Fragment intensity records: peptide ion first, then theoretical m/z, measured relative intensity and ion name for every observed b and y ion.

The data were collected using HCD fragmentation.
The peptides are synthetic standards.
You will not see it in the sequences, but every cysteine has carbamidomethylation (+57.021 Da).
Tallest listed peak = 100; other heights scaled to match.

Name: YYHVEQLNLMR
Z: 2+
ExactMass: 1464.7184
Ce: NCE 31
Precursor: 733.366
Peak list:
175.119,9 y1
306.159,3 y2
419.243,3 y3
464.193,61 b3
533.286,9 y4
563.261,9 b4
570.303,94 y9(2+)
646.370,11 y5
651.835,10 y10(2+)
692.304,3 b5
774.429,22 y6
820.362,2 b6
903.472,100 y7
933.446,2 b7
1002.540,79 y8
1047.489,2 b8
1139.599,24 y9

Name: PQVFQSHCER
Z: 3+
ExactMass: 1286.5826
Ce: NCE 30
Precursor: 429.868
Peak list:
175.119,29 y1
226.119,54 b2
301.129,21 y4(2+)
304.162,13 y2
325.187,17 b3
344.645,15 y5(2+)
408.674,12 y6(2+)
412.706,1 b7(2+)
464.192,66 y3
472.255,7 b4
482.209,49 y7(2+)
531.743,32 y8(2+)
595.772,10 y9(2+)
601.251,51 y4
687.346,1 b6
688.283,100 y5
816.342,49 y6
963.410,52 y7
1062.479,2 y8

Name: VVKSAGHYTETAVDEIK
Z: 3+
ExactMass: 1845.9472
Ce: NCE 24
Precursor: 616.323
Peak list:
147.113,7 y1
199.144,19 b2
260.197,14 y2
327.239,2 b3
340.198,14 b7(2+)
389.239,4 y3
414.271,1 b4
421.730,15 b8(2+)
472.253,9 b9(2+)
504.266,4 y4
536.775,9 b10(2+)
584.790,6 y10(2+)
587.299,6 b11(2+)
603.335,7 y5
622.817,9 b12(2+)
653.320,3 y11(2+)
672.351,4 b13(2+)
674.372,9 y6
679.389,11 b7
681.830,6 y12(2+)
717.349,7 y13(2+)
729.865,10 b14(2+)
760.865,55 y14(2+)
775.420,13 y7
794.386,18 b15(2+)
824.912,100 y15(2+)
850.928,3 b16(2+)
874.447,10 y16(2+)
904.462,11 y8
1005.510,19 y9
1168.573,7 y10

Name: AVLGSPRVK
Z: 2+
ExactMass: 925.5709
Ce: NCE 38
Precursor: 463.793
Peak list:
147.113,2 y1
171.113,39 b2
246.181,2 y2
250.171,2 y4(2+)
293.687,3 y5(2+)
322.198,2 y6(2+)
378.740,6 y7(2+)
499.335,22 y4
586.367,15 y5
643.389,100 y6
756.473,87 y7
855.541,2 y8

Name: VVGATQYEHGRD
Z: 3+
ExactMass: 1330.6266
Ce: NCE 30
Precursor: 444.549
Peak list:
134.045,7 y1
199.144,29 b2
242.617,2 y4(2+)
256.166,5 b3
347.167,26 y3
388.670,6 y6(2+)
452.699,11 y7(2+)
484.226,35 y4
493.241,3 b9(2+)
503.223,43 y8(2+)
538.741,16 y9(2+)
567.252,100 y10(2+)
613.269,35 y5
616.786,27 y11(2+)
776.332,56 y6
904.391,19 y7
1005.438,8 y8
1133.497,2 y10

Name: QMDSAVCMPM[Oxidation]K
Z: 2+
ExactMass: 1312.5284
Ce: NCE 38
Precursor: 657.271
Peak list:
147.113,25 y1
260.106,10 b2
294.148,15 y2
391.201,100 y3
462.165,2 b4
522.241,14 y4
533.202,3 b5
682.272,14 y5
781.341,9 y6
852.378,3 y7
939.410,3 y8
1054.437,3 y9

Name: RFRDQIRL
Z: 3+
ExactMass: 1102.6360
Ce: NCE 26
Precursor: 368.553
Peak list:
132.102,30 y1
230.643,12 b3(2+)
288.156,100 b4(2+)
288.203,30 y2
304.177,20 b2
352.185,22 b5(2+)
400.741,5 y6(2+)
401.287,35 y3
408.727,20 b6(2+)
474.275,50 y7(2+)
529.346,55 y4
575.305,12 b4
644.373,15 y5

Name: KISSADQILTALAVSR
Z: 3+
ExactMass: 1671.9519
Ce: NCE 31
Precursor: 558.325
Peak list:
175.119,6 y1
242.186,3 b2
262.151,8 y2
273.174,3 y5(2+)
301.661,3 b6(2+)
329.218,3 b3
359.216,2 y7(2+)
361.219,23 y3
365.690,8 b7(2+)
416.250,1 b4
422.232,6 b8(2+)
432.257,58 y4
478.774,2 b9(2+)
487.287,4 b5
529.298,9 b10(2+)
545.341,57 y5
564.817,2 b11(2+)
602.314,12 b6
616.378,48 y6
717.425,100 y7
730.373,61 b7
830.509,35 y8
843.457,53 b8
943.594,3 y9
956.541,8 b9
1057.589,2 b10
1128.626,6 b11

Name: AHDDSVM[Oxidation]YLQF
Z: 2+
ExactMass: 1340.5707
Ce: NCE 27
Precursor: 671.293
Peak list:
166.086,52 y1
209.103,7 b2
294.145,49 y2
324.130,3 b3
386.650,64 b7(2+)
407.229,5 y3
439.157,5 b4
468.182,44 b8(2+)
524.724,11 b9(2+)
526.189,7 b5
570.292,3 y4
625.258,25 b6
717.328,3 y5
772.293,96 b7
935.356,100 b8
1048.440,54 b9
1176.499,10 b10

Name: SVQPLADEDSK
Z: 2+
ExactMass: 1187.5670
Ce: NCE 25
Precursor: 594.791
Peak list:
147.113,2 y1
187.108,27 b2
234.145,14 y2
315.166,30 b3
349.172,1 y3
389.185,4 y7(2+)
437.711,7 y8(2+)
478.214,4 y4
501.741,15 y9(2+)
593.241,9 y5
664.278,10 y6
777.362,4 y7
874.415,100 y8
955.437,1 b9
1002.474,7 y9

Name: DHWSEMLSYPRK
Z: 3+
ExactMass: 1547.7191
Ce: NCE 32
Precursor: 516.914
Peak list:
147.113,3 y1
200.637,3 y3(2+)
253.093,41 b2
282.169,4 y4(2+)
303.214,1 y2
325.685,5 y5(2+)
328.127,1 b5(2+)
382.227,5 y6(2+)
400.267,49 y3
439.172,18 b3
447.747,3 y7(2+)
493.705,1 b8(2+)
526.204,8 b4
555.784,4 y9(2+)
563.330,26 y4
648.824,8 y10(2+)
650.362,100 y5
655.247,44 b5
763.446,23 y6
786.288,32 b6
894.487,5 y7
899.372,4 b7
986.404,2 b8
1023.529,2 y8
1110.561,2 y9

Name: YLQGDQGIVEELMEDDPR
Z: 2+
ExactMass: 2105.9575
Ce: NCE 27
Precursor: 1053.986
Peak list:
175.119,11 y1
272.172,100 y2
277.155,7 b2
387.199,3 y3
405.213,9 b3
462.235,2 b4
502.226,2 y4
577.262,3 b5
631.268,9 y5
762.309,18 y6
875.393,16 y7
915.912,10 y16(2+)
974.494,3 b9
1004.435,10 y8
1133.478,20 y9
1232.546,38 y10
1345.663,10 b12
1402.652,20 y12
1530.710,7 y13
1702.759,13 y15

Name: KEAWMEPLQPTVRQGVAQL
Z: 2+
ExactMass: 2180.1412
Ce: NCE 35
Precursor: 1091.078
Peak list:
258.145,12 b2
260.160,2 y2
329.182,26 b3
331.198,1 y3
515.261,16 b4
615.346,2 y6
646.302,17 b5
703.909,2 y13(2+)
771.447,12 y7
775.344,31 b6
870.516,5 y8
872.397,3 b7
876.448,1 b15(2+)
925.983,2 b16(2+)
961.501,2 b17(2+)
971.563,5 y9
985.481,4 b8
1025.531,2 b18(2+)
1068.616,100 y10
1113.540,7 b9
1196.675,17 y11
1309.759,7 y12
1406.811,81 y13
1535.854,7 y14

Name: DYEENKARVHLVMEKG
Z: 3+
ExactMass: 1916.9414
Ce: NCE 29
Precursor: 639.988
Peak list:
204.134,63 y2
279.098,42 b2
333.177,21 y3
408.140,16 b3
464.217,21 y4
503.733,5 b8(2+)
534.803,5 y9(2+)
563.286,16 y5
570.321,11 y10(2+)
621.797,47 b10(2+)
676.370,11 y6
678.339,58 b11(2+)
691.390,32 y12(2+)
727.873,68 b12(2+)
755.912,53 y13(2+)
793.393,37 b13(2+)
820.433,79 y14(2+)
857.914,100 b14(2+)